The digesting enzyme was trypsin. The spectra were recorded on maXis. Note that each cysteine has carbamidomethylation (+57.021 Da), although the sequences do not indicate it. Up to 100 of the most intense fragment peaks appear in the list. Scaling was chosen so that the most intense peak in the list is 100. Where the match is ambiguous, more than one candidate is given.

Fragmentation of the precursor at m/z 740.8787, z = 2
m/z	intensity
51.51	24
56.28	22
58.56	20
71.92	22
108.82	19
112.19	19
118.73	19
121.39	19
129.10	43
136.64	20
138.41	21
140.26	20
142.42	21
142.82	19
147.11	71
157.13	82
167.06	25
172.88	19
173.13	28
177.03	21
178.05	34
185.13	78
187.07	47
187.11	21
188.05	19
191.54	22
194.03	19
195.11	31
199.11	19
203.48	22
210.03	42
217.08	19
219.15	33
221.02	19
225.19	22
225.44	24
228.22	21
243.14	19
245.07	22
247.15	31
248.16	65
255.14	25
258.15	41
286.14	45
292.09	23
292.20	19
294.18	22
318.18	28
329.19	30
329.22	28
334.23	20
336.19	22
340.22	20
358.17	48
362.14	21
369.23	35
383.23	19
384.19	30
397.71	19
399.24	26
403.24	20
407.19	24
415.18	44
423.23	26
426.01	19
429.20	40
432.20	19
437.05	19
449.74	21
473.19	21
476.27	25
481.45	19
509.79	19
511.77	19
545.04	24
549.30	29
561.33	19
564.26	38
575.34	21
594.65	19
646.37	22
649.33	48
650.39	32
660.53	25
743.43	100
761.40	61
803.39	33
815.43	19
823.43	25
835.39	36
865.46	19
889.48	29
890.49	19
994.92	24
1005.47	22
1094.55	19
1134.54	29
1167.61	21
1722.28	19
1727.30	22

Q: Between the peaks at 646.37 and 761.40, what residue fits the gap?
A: The peaks are 115.03 apart, matching aspartate (D) with residue mass 115.03.

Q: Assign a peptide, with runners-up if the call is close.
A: ALEDYKDAVEVTK
Chance of being right: 99%

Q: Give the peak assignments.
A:
  129.10 y1-H2O
  147.11 y1
  157.13 a2
  185.13 b2
  248.16 y2
  286.14 internal-DAV
  329.22 y3-H2O
  358.17 internal-LED
  415.18 internal-DAVE
  429.20 b4
  476.27 y4
  575.34 y5
  646.37 y6
  761.40 y7
  835.39 b7
  1134.54 b10
  1167.61 y10

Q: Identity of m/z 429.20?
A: The annotation at m/z 429.20 is b4, which stands for the first 4 residues (ALED), charge 1+.

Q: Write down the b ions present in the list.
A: b2, b4, b7 and b10.